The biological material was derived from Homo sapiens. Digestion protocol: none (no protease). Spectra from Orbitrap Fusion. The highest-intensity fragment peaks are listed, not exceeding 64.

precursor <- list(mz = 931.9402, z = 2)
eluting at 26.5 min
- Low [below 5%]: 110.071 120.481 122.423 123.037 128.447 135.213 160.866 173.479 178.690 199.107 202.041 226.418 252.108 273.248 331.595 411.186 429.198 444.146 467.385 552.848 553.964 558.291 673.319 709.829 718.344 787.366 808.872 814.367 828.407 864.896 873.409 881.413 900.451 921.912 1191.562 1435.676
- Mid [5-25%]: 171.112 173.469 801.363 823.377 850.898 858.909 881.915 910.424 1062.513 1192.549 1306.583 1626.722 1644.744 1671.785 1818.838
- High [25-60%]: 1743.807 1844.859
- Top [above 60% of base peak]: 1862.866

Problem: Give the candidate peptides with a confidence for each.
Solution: TPTEKDEYACRVNHVT
Confidence: 0.99
Runners-up: none close

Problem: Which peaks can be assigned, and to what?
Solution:
  828.407 y7
  1062.513 y9
  1191.562 y10
  1306.583 y11
  881.413 y15++
  199.107 b2
  429.198 b4
  801.363 b7
  1644.744 b14
  1743.807 b15
  411.186 b4-H2O
  1626.722 b14-H2O
  814.367 b14-NH3++
  171.112 a2
  1862.866 parent
  110.071 imm. H

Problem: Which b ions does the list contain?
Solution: b2, b4, b7, b14 and b15.

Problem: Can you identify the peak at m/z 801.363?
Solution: The peak at m/z 801.363 is assigned to b7, which represents the first 7 residues (TPTEKDE), charge 1+.

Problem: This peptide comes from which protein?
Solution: Beta-2-microglobulin (B2M, P61769), residues 91 to 106.

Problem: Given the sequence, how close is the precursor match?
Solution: Theoretical m/z = 931.9387, thus error = +1.6 ppm.